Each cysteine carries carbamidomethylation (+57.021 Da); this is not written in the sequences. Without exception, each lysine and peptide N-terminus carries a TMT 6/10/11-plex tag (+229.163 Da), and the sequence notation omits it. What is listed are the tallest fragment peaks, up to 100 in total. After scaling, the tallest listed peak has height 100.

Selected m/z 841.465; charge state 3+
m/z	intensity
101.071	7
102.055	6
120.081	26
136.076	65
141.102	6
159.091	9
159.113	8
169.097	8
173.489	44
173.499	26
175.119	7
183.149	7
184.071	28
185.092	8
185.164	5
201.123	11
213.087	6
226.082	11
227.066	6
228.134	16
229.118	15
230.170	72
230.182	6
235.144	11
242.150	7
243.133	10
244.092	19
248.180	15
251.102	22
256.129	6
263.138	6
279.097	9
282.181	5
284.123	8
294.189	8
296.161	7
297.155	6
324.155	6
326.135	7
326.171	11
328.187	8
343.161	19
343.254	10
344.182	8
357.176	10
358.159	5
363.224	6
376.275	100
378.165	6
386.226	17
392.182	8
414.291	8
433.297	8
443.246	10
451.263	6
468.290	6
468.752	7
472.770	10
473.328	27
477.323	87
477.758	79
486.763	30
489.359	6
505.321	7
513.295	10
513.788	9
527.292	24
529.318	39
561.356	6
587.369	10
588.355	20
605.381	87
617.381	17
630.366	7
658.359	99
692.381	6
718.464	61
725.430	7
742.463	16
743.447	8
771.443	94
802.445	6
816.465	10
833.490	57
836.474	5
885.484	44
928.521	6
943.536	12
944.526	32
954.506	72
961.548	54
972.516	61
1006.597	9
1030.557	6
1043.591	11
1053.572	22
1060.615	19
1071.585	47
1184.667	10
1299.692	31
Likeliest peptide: LADEINSVIDYVQDIQTK
Confidence: near certain
Cleavages seen: 17 of 17
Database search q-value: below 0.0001
Assignments:
  101.071 immonium Q
  102.055 immonium E
  136.076 immonium Y
  201.123 int ID-CO
  228.134 int IN
  229.118 int ID
  230.170 tag ion
  235.144 int YV-CO
  242.150 int IQ
  243.133 int EI
  244.092 int QD
  251.102 int DY-CO
  263.138 int YV
  279.097 int DY
  294.189 y3-H2O^2
  328.187 int VID
  343.161 int VQD
  343.254 b1
  357.176 int EIN
  358.159 int DEI
  376.275 y1
  378.165 int DYV
  392.182 int IDY
  414.291 b2
  472.770 y6-NH3^2
  477.323 y2
  529.318 b3
  587.369 y3-H2O
  588.355 y3-NH3
  605.381 y3
  630.366 a4
  658.359 b4
  718.464 y4
  743.447 a5
  771.443 b5
  816.465 y5-NH3
  833.490 y5
  885.484 b6
  943.536 y6-H2O
  944.526 y6-NH3
  954.506 b7-H2O
  961.548 y6
  972.516 b7
  1043.591 y7-NH3
  1053.572 b8-H2O
  1060.615 y7
  1071.585 b8
  1184.667 b9
  1299.692 b10

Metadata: The sample is from Sus scrofa domesticus. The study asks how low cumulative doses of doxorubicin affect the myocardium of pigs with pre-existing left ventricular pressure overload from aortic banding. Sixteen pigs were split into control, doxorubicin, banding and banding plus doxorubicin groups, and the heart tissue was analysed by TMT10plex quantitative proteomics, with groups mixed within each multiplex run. Conditions of this sample: strain: Large White; material: myocardial tissue. The protease used was trypsin. The fragmentation method was HCD, and the measurements were made on Orbitrap Fusion.